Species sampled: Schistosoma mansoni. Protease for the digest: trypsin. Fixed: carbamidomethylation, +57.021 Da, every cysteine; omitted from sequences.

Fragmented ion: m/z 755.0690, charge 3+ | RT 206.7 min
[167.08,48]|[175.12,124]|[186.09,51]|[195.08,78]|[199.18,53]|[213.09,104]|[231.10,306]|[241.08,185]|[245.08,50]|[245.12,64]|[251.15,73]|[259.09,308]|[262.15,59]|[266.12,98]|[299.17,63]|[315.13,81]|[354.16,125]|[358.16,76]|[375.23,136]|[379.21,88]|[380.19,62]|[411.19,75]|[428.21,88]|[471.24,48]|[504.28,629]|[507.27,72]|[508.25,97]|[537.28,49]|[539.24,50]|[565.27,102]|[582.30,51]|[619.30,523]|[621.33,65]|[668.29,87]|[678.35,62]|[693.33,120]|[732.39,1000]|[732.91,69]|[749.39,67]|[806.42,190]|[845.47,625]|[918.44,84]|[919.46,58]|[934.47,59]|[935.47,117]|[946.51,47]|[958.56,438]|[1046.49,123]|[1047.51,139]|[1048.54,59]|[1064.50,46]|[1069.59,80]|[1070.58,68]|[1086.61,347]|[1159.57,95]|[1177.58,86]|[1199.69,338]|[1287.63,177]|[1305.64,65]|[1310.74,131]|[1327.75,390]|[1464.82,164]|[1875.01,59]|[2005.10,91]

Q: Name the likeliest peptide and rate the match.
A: EELGQELHQLQLILDELSR (0.99)

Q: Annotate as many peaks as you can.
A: y6 = 732.39, y4 = 504.28, y7 = 845.47, y5 = 619.30, y8 = 958.56, y11 = 1327.75, y9 = 1086.61, y10 = 1199.69, b2 = 259.09, a2 = 231.10, b2-H2O = 241.08, b11-H2O = 1287.63, y12 = 1464.82, y3 = 375.23, y11-NH3 = 1310.74, b3-H2O = 354.16, y1 = 175.12, b9-H2O = 1046.49, int(HQ) = 266.12, int(QELH) = 508.25, b10-H2O = 1159.57, y17 = 2005.10, int(LHQ) = 379.21, int(ELGQ) = 428.21, b6-H2O = 668.29, b10 = 1177.58, b8-H2O = 918.44, int(GQE) = 315.13, y9-NH3 = 1069.59, int(LDE) = 358.16, b4-H2O = 411.19, int(LH) = 251.15, int(HQLQ) = 507.27, y12^2 = 732.91, precursor-NH3^3 = 749.39, b11 = 1305.64, y2-NH3 = 245.12, int(LGQ) = 299.17, int(ELH) = 380.19, y2 = 262.15, y16-NH3 = 1875.01, int(GQ) = 186.09, int(DE) = 245.08, b5-H2O = 539.24, int(ILDE) = 471.24, y16^2 = 946.51, b9 = 1064.50

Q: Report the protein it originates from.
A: Antigenic integral membrane glycoprotein (P23126), residues 128 to 146; number of other genes with the same peptide: 2.